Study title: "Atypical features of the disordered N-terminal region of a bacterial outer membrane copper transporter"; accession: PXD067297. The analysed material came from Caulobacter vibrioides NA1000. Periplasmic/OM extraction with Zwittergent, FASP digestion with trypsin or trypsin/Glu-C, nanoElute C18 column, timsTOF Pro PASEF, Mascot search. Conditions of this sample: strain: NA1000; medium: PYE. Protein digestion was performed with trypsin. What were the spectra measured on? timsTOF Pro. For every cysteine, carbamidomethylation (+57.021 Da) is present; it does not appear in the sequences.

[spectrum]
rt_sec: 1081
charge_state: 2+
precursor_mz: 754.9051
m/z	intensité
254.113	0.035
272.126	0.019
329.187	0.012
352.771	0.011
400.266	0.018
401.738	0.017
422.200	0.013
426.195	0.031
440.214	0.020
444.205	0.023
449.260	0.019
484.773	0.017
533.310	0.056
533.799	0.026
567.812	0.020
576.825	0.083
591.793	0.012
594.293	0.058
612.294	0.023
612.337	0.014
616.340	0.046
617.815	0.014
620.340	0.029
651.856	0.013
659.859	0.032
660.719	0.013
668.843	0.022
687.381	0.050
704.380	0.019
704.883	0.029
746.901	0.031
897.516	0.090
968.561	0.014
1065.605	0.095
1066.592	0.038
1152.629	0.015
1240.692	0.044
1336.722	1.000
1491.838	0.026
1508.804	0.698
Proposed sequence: TAPSSPAPLATDKPR - 0.99
Modified residues: none; Theoretical neutral mass: 1507.7995 Da; Error: -2.5 ppm; Cleavages seen: 10 of 14; Protein: Inositol ABC transport system, permease protein IatP (iatP, A0A0H3C5V7); Taxon: Caulobacter vibrioides; Residues whose order the peaks leave open: P8-L9, T11-D12, K13-R15
Interpreted peaks: 400.266 [y3 +KPR], 616.340 [y5 +TD], 687.381 [y6 +A], 897.516 [y8 +PL], 449.260 [y8²⁺], 968.561 [y9 +A], 484.773 [y9²⁺], 1065.605 [y10 +P], 533.310 [y10²⁺], 1152.629 [y11 +S], 576.825 [y11²⁺], 620.340 [y12²⁺ +S], 1336.722 [y13 +P], 704.380 [y14²⁺ +A], 444.205 [b5], 612.294 [b7 +PA], 567.812 [y11-H2O²⁺], 659.859 [y13-H2O²⁺], 426.195 [b5-H2O], 594.293 [b7-H2O], 1508.804 [precursor], 254.113 [internal-PSS-H2O], 272.126 [internal-PSS], 440.214 [internal-PSSPA], 704.883 [y14²⁺ isotope]